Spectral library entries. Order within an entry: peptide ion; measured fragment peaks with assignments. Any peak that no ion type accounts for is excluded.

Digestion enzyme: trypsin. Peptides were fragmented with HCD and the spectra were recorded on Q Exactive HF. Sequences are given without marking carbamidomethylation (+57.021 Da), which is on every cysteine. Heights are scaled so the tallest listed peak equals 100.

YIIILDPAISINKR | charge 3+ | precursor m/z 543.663
[
peak_mz:136.075; relInt:100; ion:imm(Y)
peak_mz:173.128; relInt:16; ion:IS-CO internal
peak_mz:175.119; relInt:16; ion:y_1
peak_mz:199.180; relInt:50; ion:II-CO internal
peak_mz:201.121; relInt:10; ion:IS internal
peak_mz:227.175; relInt:34; ion:II internal
peak_mz:249.159; relInt:89; ion:a_2
peak_mz:277.154; relInt:34; ion:b_2
peak_mz:342.202; relInt:13; ion:ILD internal
peak_mz:449.776; relInt:88; ion:y_8²⁺
peak_mz:507.288; relInt:11; ion:y_9²⁺
peak_mz:563.831; relInt:22; ion:y_10²⁺
peak_mz:617.367; relInt:30; ion:y_5
peak_mz:730.453; relInt:27; ion:y_6
peak_mz:801.497; relInt:10; ion:y_7
peak_mz:898.541; relInt:99; ion:y_8
peak_mz:1013.567; relInt:33; ion:y_9
peak_mz:1126.648; relInt:29; ion:y_10
]
Match confidence: confident, 99%

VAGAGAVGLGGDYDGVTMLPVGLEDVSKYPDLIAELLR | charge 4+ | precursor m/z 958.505
[
peak_mz:399.233; relInt:3; ion:a_6
peak_mz:427.230; relInt:8; ion:b_6
peak_mz:526.295; relInt:9; ion:b_7
peak_mz:611.298; relInt:3; ion:PVGLED internal
peak_mz:696.397; relInt:10; ion:b_9
peak_mz:709.730; relInt:7; ion:y_19³⁺
peak_mz:753.411; relInt:4; ion:b_10
peak_mz:827.521; relInt:4; ion:y_7
peak_mz:880.973; relInt:2; ion:y_15²⁺
peak_mz:925.490; relInt:8; ion:b_12
peak_mz:942.541; relInt:3; ion:y_8
peak_mz:966.018; relInt:6; ion:y_17²⁺
peak_mz:1015.541; relInt:2; ion:y_18²⁺
peak_mz:1039.608; relInt:18; ion:y_9
peak_mz:1055.554; relInt:4; ion:y_19-NH3²⁺
peak_mz:1064.082; relInt:100; ion:y_19²⁺
peak_mz:1070.545; relInt:3; ion:b_13-H2O
peak_mz:1088.554; relInt:6; ion:b_13
peak_mz:1120.633; relInt:13; ion:y_20²⁺
peak_mz:1121.126; relInt:20; ion:y_20²⁺+i
peak_mz:1186.153; relInt:8; ion:y_21²⁺
peak_mz:1202.673; relInt:11; ion:y_10
peak_mz:1236.676; relInt:27; ion:y_22²⁺
peak_mz:1242.573; relInt:3; ion:b_15-H2O
peak_mz:1260.583; relInt:17; ion:b_15
peak_mz:1330.755; relInt:4; ion:y_11
peak_mz:1359.632; relInt:5; ion:b_16
peak_mz:1417.797; relInt:9; ion:y_12
peak_mz:1442.680; relInt:11; ion:b_17-H2O
peak_mz:1460.674; relInt:3; ion:b_17
peak_mz:1516.851; relInt:3; ion:y_13
peak_mz:1591.708; relInt:3; ion:b_18
peak_mz:1704.790; relInt:2; ion:b_19
]
Match confidence: confident, 99%

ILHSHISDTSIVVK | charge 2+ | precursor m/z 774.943
[
peak_mz:110.071; relInt:41; ion:imm(H)
peak_mz:129.102; relInt:34; ion:y_1-H2O
peak_mz:130.086; relInt:24; ion:y_1-NH3
peak_mz:147.113; relInt:59; ion:y_1
peak_mz:199.178; relInt:18; ion:a_2
peak_mz:225.098; relInt:30; ion:HS internal
peak_mz:229.154; relInt:25; ion:y_2-NH3
peak_mz:246.181; relInt:71; ion:y_2
peak_mz:345.249; relInt:29; ion:y_3
peak_mz:364.234; relInt:87; ion:b_3
peak_mz:451.263; relInt:22; ion:b_4
peak_mz:537.270; relInt:52; ion:b_10-H2O²⁺
peak_mz:546.279; relInt:51; ion:b_10²⁺
peak_mz:588.323; relInt:34; ion:b_5
peak_mz:652.847; relInt:42; ion:y_12-H2O²⁺
peak_mz:661.853; relInt:79; ion:y_12²⁺
peak_mz:701.410; relInt:40; ion:b_6
peak_mz:718.391; relInt:41; ion:y_13²⁺
peak_mz:766.434; relInt:25; ion:p-NH3²⁺
peak_mz:848.467; relInt:65; ion:y_8
peak_mz:961.548; relInt:44; ion:y_9
peak_mz:1073.545; relInt:33; ion:b_10-H2O
peak_mz:1091.541; relInt:28; ion:b_10
peak_mz:1098.607; relInt:69; ion:y_10
peak_mz:1185.644; relInt:100; ion:y_11
peak_mz:1204.628; relInt:33; ion:b_11
peak_mz:1303.680; relInt:51; ion:b_12
peak_mz:1304.704; relInt:42; ion:y_12-H2O
]
Match confidence: confident, 98%

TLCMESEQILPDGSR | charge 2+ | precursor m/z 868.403
[
peak_mz:133.043; relInt:23; ion:imm(C(cam))
peak_mz:187.144; relInt:21; ion:a_2
peak_mz:319.172; relInt:20; ion:y_3
peak_mz:375.169; relInt:14; ion:b_3
peak_mz:421.116; relInt:16; ion:CME internal
peak_mz:531.249; relInt:100; ion:y_5
peak_mz:644.339; relInt:42; ion:y_6
peak_mz:757.415; relInt:14; ion:y_7
peak_mz:885.468; relInt:21; ion:y_8
peak_mz:1014.512; relInt:14; ion:y_9
peak_mz:1101.545; relInt:43; ion:y_10
peak_mz:1230.576; relInt:24; ion:y_11
peak_mz:1361.620; relInt:20; ion:y_12
peak_mz:1521.651; relInt:9; ion:y_13
]
Match confidence: confident, 99%

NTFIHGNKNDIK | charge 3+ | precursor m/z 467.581
[
peak_mz:110.071; relInt:47; ion:imm(H)
peak_mz:120.080; relInt:35; ion:imm(F)
peak_mz:129.102; relInt:57; ion:y_1-H2O
peak_mz:130.086; relInt:24; ion:y_1-NH3
peak_mz:147.112; relInt:59; ion:y_1
peak_mz:188.103; relInt:29; ion:a_2
peak_mz:198.087; relInt:5; ion:b_2-H2O
peak_mz:216.098; relInt:12; ion:b_2
peak_mz:242.185; relInt:10; ion:y_2-H2O
peak_mz:251.151; relInt:11; ion:IH internal
peak_mz:260.196; relInt:100; ion:y_2
peak_mz:346.138; relInt:5; ion:b_3-NH3
peak_mz:398.217; relInt:8; ion:FIH internal
peak_mz:461.571; relInt:5; ion:p-H2O³⁺
peak_mz:461.905; relInt:7; ion:p-NH3³⁺
peak_mz:463.245; relInt:52; ion:y_8²⁺
peak_mz:489.264; relInt:9; ion:y_4
peak_mz:519.786; relInt:15; ion:y_9²⁺
peak_mz:562.267; relInt:8; ion:b_10-H2O²⁺
peak_mz:562.761; relInt:6; ion:b_10-NH3²⁺
peak_mz:563.260; relInt:8; ion:b_10-NH3²⁺+i
peak_mz:593.319; relInt:23; ion:y_10²⁺
peak_mz:643.843; relInt:15; ion:y_11²⁺
peak_mz:788.420; relInt:28; ion:y_7
peak_mz:925.477; relInt:16; ion:y_8
]
Match confidence: confident, 99%